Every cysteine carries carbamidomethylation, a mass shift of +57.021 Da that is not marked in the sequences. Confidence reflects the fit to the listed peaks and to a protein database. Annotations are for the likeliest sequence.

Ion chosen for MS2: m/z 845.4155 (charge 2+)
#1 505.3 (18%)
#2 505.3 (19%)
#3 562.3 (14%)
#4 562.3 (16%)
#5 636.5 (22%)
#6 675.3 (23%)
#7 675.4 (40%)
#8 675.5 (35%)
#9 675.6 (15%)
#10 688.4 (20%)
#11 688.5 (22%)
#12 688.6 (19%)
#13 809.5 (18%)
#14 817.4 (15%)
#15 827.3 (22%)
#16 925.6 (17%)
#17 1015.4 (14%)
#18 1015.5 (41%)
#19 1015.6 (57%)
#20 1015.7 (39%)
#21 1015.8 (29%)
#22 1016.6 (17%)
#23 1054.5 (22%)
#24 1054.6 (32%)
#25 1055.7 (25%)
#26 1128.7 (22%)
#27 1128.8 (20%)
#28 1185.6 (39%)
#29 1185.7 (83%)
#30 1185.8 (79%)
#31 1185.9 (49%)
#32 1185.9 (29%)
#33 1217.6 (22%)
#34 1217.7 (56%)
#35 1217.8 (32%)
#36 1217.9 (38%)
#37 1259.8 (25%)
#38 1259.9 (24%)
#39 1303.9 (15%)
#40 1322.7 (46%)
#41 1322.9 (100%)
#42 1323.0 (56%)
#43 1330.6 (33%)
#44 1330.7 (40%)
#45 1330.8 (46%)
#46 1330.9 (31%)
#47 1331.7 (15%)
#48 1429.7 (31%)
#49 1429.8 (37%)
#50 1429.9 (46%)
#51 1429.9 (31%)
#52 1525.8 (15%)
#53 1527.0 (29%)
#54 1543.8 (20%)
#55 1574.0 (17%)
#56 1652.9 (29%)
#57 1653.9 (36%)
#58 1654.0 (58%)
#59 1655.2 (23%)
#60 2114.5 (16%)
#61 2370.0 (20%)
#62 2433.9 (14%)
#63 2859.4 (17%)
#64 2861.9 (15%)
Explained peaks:
| m/z | ion |
|---|---|
| 505.3 | b4 |
| 562.3 | b5 |
| 636.5 | y5 |
| 675.4 | b6 |
| 925.6 | b8 |
| 1015.6 | y8 |
| 1054.6 | b9 |
| 1055.7 | b9 isotope |
| 1128.7 | y9 |
| 1185.7 | y10 |
| 1217.7 | b10 |
| 1322.9 | y11 |
| 1330.8 | b11 |
| 1429.9 | b12 |
| 1525.8 | b13-H2O |
| 1527.0 | y13 |
| 1543.8 | b13 |
Proposed peptides:
* YGFHGISYEYIVNK: 99%
Chemical formula: C81H112N18O22
Theoretical neutral mass: 1688.8199 Da
Precursor error: -2.0 ppm
Intensity explained: 33%
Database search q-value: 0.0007
Protein match: Acetate kinase (ackA, Q6MTX5)
Location: 172-185
Neutral mass: 1688.816 Da

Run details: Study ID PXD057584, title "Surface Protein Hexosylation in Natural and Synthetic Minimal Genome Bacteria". Species in the dataset: Mycoplasmoides genitalium G37 and Mycoplasma mycoides subsp. capri str. GM12. Sample details: strain: JCVI-Syn3A; material: membrane-enriched cell fraction; genotype: synthetic minimal genome; medium: SP4 medium with 3 mg/mL maltose; time: stationary phase; extract: trypsin/Lys-C digest, C18 cleanup. The digestion used trypsin. Data acquired on LTQ Orbitrap Velos Pro. MS2 resolution: low (0.5 m/z tolerance).